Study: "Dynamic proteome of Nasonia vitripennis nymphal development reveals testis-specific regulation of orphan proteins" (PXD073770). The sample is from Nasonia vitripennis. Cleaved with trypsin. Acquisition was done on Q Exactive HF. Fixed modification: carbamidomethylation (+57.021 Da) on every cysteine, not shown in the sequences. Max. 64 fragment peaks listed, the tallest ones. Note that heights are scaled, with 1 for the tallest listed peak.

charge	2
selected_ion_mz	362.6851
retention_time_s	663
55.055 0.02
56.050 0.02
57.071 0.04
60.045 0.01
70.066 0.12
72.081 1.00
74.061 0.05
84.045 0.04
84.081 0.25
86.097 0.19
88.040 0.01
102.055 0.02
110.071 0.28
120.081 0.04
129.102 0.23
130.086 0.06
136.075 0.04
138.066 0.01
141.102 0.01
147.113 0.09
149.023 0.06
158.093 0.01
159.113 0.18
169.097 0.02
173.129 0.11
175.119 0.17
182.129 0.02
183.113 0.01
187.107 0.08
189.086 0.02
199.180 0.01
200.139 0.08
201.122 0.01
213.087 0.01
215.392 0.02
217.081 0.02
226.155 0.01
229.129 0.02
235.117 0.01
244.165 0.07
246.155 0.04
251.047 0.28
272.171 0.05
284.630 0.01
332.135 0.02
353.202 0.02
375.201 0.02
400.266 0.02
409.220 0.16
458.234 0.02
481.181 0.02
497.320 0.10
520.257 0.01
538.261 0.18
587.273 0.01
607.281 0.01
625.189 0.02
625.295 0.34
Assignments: 147.113 -> y1 +K | 538.261 -> y5 | 625.295 -> y6 +S | 187.107 -> b2 +VS | 129.102 -> y1-H2O | 130.086 -> y1-NH3 | 607.281 -> y6-H2O | 169.097 -> b2-H2O | 159.113 -> a2 | 60.045 -> imm(S) | 72.081 -> imm(V) | 84.081 -> imm(K-NH3) | 136.075 -> imm(Y)
Candidates: {"VSGNGYK": "75%"}
Neutral mass: 723.356 Da